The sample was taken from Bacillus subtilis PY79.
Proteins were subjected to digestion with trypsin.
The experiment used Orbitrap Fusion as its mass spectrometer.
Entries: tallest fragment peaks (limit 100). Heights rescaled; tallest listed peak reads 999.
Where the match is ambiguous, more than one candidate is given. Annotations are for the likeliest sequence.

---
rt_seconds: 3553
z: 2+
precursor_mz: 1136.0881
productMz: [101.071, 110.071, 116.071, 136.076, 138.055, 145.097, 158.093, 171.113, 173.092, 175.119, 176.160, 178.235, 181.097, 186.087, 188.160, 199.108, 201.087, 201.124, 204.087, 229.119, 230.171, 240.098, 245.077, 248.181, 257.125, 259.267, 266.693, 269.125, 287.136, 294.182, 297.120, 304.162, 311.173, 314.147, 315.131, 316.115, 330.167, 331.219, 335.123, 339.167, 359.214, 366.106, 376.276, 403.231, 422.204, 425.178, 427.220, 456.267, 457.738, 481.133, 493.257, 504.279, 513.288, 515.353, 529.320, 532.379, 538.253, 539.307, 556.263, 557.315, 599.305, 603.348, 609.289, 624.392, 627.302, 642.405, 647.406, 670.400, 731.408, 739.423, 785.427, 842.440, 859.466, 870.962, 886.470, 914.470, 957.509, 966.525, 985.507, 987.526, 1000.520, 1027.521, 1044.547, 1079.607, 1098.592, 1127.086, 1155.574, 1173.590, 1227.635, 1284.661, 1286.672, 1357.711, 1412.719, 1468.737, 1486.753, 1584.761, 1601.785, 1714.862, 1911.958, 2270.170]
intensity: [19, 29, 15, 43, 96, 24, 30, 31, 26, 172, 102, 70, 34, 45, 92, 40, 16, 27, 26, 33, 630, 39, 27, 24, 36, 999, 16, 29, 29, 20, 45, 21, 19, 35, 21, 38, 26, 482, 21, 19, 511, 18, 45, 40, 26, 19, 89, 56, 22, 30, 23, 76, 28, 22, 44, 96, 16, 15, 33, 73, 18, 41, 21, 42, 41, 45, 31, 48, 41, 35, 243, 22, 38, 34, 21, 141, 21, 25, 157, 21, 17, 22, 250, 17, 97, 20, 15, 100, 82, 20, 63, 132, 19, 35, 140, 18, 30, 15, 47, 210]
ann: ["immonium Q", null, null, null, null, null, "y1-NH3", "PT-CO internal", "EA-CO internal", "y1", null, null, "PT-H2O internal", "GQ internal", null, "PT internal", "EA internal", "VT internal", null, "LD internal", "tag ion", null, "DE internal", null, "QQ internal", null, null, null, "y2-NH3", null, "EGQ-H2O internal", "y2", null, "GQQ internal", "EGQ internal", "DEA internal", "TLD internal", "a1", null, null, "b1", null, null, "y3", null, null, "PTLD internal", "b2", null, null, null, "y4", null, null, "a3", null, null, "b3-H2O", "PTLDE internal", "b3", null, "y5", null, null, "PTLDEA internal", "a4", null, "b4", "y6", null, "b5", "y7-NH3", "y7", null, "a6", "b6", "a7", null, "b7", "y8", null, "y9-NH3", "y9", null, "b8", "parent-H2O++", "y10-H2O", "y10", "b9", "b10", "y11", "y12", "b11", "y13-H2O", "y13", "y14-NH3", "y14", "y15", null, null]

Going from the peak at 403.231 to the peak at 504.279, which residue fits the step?
The observed gap, 101.048, agrees with the residue mass of threonine (T), 101.048.

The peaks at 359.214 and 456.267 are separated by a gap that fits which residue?
The residue matching the gap of 97.053 is proline (P), residue mass 97.053.

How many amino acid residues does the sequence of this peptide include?
Number of residues: 18.

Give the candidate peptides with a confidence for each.
[TMT6plex]-EPTLDEALEGQQQVTVER
Est. probability: 0.99